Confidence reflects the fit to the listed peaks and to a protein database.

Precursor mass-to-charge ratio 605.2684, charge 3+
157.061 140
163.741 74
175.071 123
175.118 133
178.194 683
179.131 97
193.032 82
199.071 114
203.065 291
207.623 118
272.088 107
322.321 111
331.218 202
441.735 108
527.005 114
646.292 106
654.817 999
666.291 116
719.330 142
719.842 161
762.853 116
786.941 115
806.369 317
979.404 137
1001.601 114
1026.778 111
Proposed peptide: SDSSEPEEAPHTTDRR
Match confidence: 90%
Modified residues: none | Precursor error: -2.2 ppm | Bonds covered: 6 of 15 | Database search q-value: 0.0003 | Precursor neutral mass: 1812.783 Da | Cleavage: one end was not made by the enzyme | Order not fixed by the main ion series: S1-D2, P6-D14
Identified fragments:
157.061 140 unassigned
163.741 74 unassigned
175.071 123 a2
175.118 133 y1
178.194 683 unassigned
179.131 97 unassigned
193.032 82 unassigned
199.071 114 unassigned
203.065 291 b2
207.623 118 unassigned
272.088 107 b3-18
322.321 111 unassigned
331.218 202 y2
441.735 108 unassigned
527.005 114 unassigned
646.292 106 unassigned
654.817 999 y11^2
666.291 116 unassigned
719.330 142 y12^2
719.842 161 unassigned
762.853 116 y13^2
786.941 115 unassigned
806.369 317 y14^2
979.404 137 unassigned
1001.601 114 unassigned
1026.778 111 unassigned

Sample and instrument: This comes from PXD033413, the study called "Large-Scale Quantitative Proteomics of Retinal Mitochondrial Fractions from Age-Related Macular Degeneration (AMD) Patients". The sample originates from Homo sapiens. The sample: material: retinal pigment epithelium, organelle-enriched fraction; clinical group: early AMD (Minnesota Grading System stage 2). Digestion enzyme: trypsin. Measurements were performed with Orbitrap Fusion Lumos as the instrument.